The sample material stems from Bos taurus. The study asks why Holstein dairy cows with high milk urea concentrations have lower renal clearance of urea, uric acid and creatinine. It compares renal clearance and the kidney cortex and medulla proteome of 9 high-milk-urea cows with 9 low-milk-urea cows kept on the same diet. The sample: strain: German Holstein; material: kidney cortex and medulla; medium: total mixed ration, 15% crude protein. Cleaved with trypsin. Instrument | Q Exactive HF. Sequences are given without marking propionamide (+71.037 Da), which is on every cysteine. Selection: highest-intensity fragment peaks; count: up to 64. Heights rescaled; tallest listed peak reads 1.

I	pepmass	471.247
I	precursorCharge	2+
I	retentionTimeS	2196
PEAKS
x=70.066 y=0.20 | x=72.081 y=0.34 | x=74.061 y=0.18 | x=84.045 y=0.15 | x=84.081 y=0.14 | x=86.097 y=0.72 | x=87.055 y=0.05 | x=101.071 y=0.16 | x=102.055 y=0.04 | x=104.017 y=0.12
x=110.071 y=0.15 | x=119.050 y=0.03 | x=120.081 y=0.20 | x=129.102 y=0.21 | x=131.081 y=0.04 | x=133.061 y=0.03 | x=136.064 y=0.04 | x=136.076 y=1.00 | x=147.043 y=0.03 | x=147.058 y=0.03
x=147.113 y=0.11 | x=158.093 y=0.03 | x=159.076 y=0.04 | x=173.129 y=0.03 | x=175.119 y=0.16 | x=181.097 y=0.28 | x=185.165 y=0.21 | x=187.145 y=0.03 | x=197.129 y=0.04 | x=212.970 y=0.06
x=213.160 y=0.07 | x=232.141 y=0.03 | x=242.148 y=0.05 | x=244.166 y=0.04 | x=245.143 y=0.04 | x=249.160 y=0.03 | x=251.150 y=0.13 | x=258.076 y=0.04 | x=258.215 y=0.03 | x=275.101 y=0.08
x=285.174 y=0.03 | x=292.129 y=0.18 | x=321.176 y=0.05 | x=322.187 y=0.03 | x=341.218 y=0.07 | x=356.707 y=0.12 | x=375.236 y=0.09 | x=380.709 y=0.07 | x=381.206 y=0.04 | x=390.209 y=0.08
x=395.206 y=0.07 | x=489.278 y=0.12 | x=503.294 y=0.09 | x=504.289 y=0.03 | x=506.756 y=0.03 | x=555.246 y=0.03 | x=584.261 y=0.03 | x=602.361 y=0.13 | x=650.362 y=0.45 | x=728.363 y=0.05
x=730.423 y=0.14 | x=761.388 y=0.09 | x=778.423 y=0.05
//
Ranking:
* YQFQSLR: 0.99
Calculated mass: 940.4767 Da; Bonds covered: 5 of 6; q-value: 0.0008; Neutral mass: 940.479 Da
Ions assigned: 84.045 is Q-NH3 immonium, 86.097 is L/I immonium, 101.071 is Q immonium, 120.081 is F immonium, 136.076 is Y immonium, 158.093 is y1-NH3, 175.119 is y1, 275.101 is b2-NH3, 292.129 is b2, 375.236 is y3, 380.709 is y6-H2O++, 381.206 is y6-NH3++, 503.294 is y4, 650.362 is y5, 761.388 is y6-NH3, 778.423 is y6